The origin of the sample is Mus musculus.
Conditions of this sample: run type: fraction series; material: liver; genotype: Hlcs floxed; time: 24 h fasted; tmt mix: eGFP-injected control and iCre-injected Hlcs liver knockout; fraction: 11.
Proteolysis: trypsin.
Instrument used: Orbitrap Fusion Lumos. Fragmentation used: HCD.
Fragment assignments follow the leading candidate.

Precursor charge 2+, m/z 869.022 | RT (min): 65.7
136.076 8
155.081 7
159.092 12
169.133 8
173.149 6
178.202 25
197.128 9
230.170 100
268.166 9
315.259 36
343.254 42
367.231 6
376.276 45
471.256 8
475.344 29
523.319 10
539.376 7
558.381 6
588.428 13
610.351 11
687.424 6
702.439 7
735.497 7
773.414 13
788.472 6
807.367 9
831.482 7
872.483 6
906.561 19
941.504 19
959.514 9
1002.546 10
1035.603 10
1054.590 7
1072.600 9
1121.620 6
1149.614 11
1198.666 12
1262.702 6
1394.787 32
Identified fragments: y1 (376.276), y2 (475.344), y3 (588.428), y4 (735.497), y6 (906.561), y7 (1035.603), y8 (1198.666), y10 (1394.787), b1 (343.254), b3 (539.376), b4 (702.439), b5 (831.482), b7 (1002.546), b8 (1149.614), b9 (1262.702), a1 (315.259), a8 (1121.620), int. PV-CO (169.133), int. PV (197.128), Y immonium (136.076), intact tag (230.170)
Match: (+229.16)-LPVYEGNFIVK(+229.16) (0.99)
Mods: a TMT 6/10/11-plex tag on the N-terminus and a TMT 6/10/11-plex tag on K11
Elemental formula: C78[13C]8H135N15[15N]2O20
Intensity explained: 69%
Protein match: Lysosomal alpha-mannosidase (Man2b1, O09159)
Organism: Mus musculus
Precursor neutral mass: 1736.029 Da